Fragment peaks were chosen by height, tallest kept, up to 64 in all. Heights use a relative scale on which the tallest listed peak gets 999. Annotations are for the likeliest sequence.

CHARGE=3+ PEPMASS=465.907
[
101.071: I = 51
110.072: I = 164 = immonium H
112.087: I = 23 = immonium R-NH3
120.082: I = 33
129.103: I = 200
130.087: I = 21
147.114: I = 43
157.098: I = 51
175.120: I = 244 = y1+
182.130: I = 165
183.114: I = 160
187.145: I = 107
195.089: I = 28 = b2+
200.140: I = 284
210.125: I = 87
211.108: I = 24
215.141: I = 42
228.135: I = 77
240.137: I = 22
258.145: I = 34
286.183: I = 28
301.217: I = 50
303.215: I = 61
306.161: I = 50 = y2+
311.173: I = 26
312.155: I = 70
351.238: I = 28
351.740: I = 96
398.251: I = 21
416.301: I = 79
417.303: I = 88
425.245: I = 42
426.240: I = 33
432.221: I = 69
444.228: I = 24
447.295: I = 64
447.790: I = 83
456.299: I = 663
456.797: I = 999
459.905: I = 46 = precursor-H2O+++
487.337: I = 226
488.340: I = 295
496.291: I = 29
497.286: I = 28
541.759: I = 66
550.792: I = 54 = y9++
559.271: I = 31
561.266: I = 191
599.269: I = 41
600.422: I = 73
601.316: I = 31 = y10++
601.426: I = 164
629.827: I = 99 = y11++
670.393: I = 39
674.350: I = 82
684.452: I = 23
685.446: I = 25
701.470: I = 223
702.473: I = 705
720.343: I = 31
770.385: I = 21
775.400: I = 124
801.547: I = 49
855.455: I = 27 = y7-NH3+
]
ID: HGTPMPIRAEMR (confidence 90%)
Molecular formula: C58H98N20O16S2 | Calculated monoisotopic mass: 1394.6911 Da | Intensity explained: 11% | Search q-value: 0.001 | Precursor neutral mass: 1394.699 Da | Order not shown by the fragments: P4-E10
Likely co-fragmented peptide: QVTLAIKR, charge 2, m/z 464.80; its peaks: b2+ 228.135, y2+ 303.215, y3+ 416.301, y4+ 487.337, y5+ 600.422, y6+ 701.470

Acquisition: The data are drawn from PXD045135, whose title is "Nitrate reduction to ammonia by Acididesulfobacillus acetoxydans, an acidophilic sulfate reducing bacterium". Sample origin: Acididesulfobacillus acetoxydans. Sample details: strain: DSM 29876; material: cells; medium: anoxic basal medium with glycerol and yeast extract; time: mid-exponential phase; treatment: sulfate as electron acceptor (20 mM sulfate). Proteins were cut into peptides with trypsin. Instrument used: Orbitrap Exploris 480. Fragmentation used: HCD.